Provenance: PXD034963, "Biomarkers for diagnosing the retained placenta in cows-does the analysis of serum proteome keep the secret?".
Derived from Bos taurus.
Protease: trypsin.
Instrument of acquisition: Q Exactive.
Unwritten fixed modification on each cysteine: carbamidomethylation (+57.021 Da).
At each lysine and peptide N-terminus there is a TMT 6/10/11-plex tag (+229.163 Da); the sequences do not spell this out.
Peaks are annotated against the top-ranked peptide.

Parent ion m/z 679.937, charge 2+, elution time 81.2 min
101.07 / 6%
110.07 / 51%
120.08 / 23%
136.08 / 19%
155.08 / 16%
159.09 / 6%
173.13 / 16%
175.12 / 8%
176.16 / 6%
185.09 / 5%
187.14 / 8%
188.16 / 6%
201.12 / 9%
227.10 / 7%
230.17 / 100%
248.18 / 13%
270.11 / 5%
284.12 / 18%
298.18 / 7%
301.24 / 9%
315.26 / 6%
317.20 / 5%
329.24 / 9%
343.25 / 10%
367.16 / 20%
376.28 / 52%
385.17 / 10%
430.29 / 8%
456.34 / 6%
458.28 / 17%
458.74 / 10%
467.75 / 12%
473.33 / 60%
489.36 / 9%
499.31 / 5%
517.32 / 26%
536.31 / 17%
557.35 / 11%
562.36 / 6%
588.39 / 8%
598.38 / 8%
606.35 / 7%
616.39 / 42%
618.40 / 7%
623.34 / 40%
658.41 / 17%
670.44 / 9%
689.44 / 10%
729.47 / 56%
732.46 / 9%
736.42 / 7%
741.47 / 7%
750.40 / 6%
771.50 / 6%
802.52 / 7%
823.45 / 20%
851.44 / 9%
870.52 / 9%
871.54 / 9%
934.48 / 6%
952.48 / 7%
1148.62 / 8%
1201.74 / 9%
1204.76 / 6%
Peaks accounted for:
y1 +K	376.28
y2 +L	489.36
y3 +E	618.40
y4 +A	689.44
y5 +I	802.52
b1 +V	329.24
b2 +E	458.28
b3 +V	557.35
b4 +I	670.44
b5 +A	741.47
b6 +E	870.52
a1	301.24
a2	430.29
intact tag	230.17
Potential peptides: {"VEVIAELK": "99%"}
Formula: C57[13C]8H113N11[15N]2O17
Monoisotopic mass: 1357.8586 Da
Share of listed intensity explained: 27%
Cleavages seen: 7 of 7
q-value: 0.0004
Residues whose order the peaks leave open: none